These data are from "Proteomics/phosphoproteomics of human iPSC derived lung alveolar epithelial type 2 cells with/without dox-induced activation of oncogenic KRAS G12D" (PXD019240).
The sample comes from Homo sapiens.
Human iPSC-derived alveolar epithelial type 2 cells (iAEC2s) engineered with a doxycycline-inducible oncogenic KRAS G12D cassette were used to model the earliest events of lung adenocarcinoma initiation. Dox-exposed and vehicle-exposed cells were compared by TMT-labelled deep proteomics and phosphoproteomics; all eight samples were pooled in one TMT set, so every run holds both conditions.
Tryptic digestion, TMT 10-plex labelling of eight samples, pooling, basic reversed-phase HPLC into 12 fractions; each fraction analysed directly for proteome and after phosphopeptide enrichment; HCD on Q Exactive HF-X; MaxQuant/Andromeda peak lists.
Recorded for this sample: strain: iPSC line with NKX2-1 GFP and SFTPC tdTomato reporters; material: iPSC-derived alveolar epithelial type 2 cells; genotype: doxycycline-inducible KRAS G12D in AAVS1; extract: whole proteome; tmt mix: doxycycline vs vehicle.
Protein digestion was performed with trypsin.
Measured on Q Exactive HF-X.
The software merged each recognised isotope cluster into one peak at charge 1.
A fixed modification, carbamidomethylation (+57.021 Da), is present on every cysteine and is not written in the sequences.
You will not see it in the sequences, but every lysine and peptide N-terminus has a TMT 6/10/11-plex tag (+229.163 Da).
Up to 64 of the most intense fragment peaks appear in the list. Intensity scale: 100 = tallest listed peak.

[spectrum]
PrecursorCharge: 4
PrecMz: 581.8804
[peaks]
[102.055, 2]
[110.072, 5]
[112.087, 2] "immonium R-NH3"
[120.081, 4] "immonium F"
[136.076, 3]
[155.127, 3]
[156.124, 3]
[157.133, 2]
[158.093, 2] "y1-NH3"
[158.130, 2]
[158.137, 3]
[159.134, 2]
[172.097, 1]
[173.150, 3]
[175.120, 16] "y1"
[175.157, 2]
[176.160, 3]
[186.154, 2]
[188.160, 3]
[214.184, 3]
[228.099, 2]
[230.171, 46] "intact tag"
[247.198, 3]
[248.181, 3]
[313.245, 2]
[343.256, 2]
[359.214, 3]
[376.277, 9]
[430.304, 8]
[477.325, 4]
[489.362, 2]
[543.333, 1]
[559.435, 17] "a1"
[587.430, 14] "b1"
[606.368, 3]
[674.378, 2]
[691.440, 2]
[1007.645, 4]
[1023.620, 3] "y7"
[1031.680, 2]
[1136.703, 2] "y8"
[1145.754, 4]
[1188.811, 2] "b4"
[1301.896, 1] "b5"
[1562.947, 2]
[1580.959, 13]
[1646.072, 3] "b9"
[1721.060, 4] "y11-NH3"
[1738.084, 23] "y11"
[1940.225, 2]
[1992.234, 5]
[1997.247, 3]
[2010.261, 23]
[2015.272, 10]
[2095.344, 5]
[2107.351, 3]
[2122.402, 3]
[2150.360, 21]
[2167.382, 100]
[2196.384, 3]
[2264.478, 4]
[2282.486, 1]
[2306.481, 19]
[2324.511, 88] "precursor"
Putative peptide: KPFKLSGLSFKR (confidence 90%)
Modified residues: only the fixed ones; Molecular formula: C99[13C]16H190N22[15N]4O23; Calculated mass: 2323.4915 Da; Mass error: +0.4 ppm; Share of listed intensity explained: 42%; Bond coverage: 5 of 11; From protein: MARCKS-related protein (MARCKSL1, P49006); Location: 96-107; Taxon: Homo sapiens; Residues whose order the peaks leave open: P2-K4, S6-S9, F10-K11